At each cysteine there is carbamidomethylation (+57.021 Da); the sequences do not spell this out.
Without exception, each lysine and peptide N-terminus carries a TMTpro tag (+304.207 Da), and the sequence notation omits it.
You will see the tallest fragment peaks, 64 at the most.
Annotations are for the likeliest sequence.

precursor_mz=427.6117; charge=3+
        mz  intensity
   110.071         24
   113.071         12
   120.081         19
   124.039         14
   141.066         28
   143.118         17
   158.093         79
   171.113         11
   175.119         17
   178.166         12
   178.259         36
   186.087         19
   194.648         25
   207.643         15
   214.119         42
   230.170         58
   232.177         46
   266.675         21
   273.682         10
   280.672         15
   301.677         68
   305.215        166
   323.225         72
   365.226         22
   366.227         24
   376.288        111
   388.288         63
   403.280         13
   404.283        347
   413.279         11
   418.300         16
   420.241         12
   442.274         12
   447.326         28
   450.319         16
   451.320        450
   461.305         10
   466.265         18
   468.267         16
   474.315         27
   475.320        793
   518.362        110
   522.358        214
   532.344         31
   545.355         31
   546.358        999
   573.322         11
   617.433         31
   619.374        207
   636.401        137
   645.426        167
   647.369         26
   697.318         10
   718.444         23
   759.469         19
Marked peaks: 546.358 = b3, 475.320 = b2, 451.320 = y1, 404.283 = b1, 522.358 = y2, 619.374 = y3-NH3, 645.426 = b4, 305.215 = intact tag, 636.401 = y3, 376.288 = a1, 518.362 = a3, 158.093 = int(NA-CO), 214.119 = int(VN), 617.433 = a4, 447.326 = a2, 718.444 = y4-NH3, 759.469 = b5, 186.087 = int(NA), 143.118 = int(AV-CO), 171.113 = int(AV)
Likeliest peptide: VAAVNAK (confidence 98%)
Elemental formula: C45[13C]14H103N11[15N]4O15
Calculated monoisotopic mass: 1279.8109 Da
Bonds covered: 6 of 6
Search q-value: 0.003
Source protein: Titin (Ttn, A2ASS6)
Precursor neutral mass: 1279.813 Da
Order not fixed by the main ion series: none

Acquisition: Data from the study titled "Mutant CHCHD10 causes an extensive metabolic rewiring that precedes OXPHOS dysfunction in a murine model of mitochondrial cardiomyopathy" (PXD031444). Sample species: Mus musculus. The sample: material: heart. The digesting enzyme was trypsin. Acquired on Orbitrap Fusion Lumos with HCD.